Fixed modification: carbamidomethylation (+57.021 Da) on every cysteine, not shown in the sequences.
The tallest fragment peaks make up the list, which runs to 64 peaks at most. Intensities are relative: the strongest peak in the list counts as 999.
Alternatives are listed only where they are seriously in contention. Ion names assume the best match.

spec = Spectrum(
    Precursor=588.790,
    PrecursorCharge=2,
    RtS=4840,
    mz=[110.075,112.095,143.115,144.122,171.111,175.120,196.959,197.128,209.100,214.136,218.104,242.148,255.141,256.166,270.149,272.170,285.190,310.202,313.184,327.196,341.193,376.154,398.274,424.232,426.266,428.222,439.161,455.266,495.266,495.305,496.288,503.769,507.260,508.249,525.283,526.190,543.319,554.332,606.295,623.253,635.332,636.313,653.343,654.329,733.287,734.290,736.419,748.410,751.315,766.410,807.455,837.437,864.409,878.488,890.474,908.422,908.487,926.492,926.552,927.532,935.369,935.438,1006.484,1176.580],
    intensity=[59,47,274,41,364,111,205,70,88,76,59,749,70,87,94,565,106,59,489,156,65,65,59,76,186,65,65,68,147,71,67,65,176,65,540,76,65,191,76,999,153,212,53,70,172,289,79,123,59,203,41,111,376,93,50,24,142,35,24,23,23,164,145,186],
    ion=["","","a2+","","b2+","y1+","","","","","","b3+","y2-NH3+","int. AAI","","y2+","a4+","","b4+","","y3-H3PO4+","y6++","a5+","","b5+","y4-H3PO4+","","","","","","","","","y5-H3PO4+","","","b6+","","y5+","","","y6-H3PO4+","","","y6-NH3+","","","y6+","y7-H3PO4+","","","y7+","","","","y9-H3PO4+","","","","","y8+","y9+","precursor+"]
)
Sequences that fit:
1. AVAAIQPSS(ph)PR - 98%
Chemical formula: C47H82N15O18P
Monoisotopic mass: 1175.5700 Da
Residues the ladder does not order: A1-V2, P7-S9

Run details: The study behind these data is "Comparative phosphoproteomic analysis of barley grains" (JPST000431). Conditions of this sample: organism: Hordeum vulgare; material: seed embryo; extract: phosphopeptide enrichment (HAMMOC). Digest: trypsin. Instrument used: TripleTOF 5600.